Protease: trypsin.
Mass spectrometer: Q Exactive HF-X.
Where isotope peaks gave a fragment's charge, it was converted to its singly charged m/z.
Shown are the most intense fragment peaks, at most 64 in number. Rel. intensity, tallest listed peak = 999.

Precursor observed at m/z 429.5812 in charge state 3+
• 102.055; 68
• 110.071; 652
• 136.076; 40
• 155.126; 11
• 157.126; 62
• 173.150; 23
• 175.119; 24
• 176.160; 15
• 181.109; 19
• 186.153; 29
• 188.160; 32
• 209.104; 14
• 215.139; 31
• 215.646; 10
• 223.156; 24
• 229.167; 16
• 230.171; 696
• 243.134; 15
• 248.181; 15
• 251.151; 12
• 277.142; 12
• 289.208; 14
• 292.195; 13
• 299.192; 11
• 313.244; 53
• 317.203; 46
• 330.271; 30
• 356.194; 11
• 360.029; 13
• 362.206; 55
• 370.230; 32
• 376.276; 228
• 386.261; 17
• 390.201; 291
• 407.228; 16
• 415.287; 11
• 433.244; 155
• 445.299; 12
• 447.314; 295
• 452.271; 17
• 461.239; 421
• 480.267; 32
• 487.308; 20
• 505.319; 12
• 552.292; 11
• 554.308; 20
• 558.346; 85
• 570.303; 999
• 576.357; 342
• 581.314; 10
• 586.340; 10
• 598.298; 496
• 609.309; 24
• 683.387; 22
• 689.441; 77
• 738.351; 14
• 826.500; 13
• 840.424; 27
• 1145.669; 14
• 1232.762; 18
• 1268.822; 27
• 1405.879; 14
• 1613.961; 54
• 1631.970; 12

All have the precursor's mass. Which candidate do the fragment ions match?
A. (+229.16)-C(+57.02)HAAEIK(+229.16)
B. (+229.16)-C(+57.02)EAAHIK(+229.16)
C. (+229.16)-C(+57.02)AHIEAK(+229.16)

Best fit: C
b and y ions matched to peaks: 4 for A, 2 for B and 10 for C.

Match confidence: confident
Annotation: 570.303: a3; 230.171: cleaved tag; 110.071: imm(H); 598.298: b3; 461.239: b2; 576.357: y3; 447.314: y2; 390.201: b1; 376.276: y1; 433.244: a2; 558.346: y3-18; 689.441: y4; 102.055: imm(E); 362.206: a1; 215.139: internal IE-28; 840.424: b5; 223.156: internal HI-28; 181.109: internal AH-28; 243.134: internal IE; 209.104: internal AH; 826.500: y5; 251.151: internal HI; 356.194: b4^2; 215.646: y2-17^2